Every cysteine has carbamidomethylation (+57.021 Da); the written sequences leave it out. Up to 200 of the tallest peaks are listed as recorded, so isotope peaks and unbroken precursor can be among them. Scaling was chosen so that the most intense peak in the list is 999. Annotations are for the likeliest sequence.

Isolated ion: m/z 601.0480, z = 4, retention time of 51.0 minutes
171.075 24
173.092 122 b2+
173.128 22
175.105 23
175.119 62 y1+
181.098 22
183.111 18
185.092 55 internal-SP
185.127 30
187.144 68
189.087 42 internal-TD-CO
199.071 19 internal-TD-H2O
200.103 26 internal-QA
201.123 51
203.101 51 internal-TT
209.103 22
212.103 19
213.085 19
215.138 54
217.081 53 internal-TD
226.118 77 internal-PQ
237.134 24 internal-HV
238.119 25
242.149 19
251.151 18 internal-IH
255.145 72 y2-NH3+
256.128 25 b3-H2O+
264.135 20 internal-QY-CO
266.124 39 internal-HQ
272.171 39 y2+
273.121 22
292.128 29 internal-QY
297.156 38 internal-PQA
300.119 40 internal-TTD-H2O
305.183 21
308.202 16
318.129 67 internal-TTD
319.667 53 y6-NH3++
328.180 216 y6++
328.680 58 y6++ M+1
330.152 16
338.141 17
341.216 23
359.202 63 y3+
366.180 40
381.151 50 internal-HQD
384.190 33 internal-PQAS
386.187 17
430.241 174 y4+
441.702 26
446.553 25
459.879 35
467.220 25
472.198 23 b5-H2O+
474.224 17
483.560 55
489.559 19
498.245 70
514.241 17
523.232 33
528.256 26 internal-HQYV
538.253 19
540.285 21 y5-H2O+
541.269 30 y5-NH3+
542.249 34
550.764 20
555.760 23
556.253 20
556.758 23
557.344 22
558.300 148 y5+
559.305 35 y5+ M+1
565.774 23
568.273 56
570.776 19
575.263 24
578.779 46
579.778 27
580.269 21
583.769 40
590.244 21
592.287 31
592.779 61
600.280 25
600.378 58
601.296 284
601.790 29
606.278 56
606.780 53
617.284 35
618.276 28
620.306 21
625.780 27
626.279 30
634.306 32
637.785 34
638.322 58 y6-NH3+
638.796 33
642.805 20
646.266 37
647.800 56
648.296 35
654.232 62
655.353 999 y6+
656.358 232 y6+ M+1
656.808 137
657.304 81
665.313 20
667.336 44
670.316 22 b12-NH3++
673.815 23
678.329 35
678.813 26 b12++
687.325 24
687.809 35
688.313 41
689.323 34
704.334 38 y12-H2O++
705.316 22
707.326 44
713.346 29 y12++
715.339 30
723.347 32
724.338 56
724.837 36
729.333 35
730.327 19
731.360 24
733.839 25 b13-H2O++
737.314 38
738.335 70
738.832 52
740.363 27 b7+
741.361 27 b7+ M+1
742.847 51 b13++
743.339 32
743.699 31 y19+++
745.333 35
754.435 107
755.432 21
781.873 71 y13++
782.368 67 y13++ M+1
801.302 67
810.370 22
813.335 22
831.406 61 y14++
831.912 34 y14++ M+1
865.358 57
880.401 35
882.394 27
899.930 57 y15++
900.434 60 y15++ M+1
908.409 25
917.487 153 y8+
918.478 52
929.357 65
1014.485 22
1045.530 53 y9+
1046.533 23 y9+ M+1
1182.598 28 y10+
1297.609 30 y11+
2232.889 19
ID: ATTTDIHVHQDHQYVPQASPR
Certainty: very high
Other contenders: none found
Modifications: none | Mass error: +2.4 ppm | Intensity explained: 51% | Bond coverage: 15 of 20 | Precursor neutral mass: 2400.163 Da | Order not fixed by the main ion series: A1-T2, T3-I6, Y14-V15

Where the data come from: The study covers Caenorhabditis elegans and Homo sapiens. Enzyme used for proteolysis: trypsin. Setup: Q Exactive HF, HCD.